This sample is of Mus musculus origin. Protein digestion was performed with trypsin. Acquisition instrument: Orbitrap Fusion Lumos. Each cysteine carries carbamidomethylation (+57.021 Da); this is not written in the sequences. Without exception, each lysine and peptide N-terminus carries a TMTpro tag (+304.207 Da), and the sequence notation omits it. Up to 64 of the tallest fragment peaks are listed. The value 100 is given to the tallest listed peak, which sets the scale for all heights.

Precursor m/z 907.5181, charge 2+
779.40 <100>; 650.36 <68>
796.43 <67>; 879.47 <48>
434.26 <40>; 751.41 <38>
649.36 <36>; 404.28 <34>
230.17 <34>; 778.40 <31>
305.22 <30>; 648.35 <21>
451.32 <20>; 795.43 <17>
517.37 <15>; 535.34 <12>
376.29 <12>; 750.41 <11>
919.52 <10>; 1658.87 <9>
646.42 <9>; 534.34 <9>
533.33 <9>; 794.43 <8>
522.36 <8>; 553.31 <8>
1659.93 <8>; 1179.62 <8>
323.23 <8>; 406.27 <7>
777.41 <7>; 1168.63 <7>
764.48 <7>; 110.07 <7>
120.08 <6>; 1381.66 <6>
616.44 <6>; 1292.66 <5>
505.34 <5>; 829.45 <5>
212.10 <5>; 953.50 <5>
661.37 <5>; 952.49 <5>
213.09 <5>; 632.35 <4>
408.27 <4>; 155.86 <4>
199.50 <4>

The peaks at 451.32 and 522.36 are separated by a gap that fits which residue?
The interval measures 71.04 and matches alanine (A), residue mass 71.04.

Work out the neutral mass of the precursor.
Neutral mass: 1813.022 Da; formula: (m/z − 1.00728) × 2.

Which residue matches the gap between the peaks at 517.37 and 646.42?
The peaks are 129.05 apart, matching glutamate (E) with residue mass 129.04.

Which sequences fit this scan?
VIEGSEMELAK [99%]

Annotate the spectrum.
* 451.32 = y1
* 522.36 = y2
* 764.48 = y4
* 1168.63 = y8
* 404.28 = b1
* 517.37 = b2
* 646.42 = b3
* 919.52 = b6
* 1292.66 = b9
* 505.34 = y2-17
* 376.29 = a1
* 305.22 = cleaved tag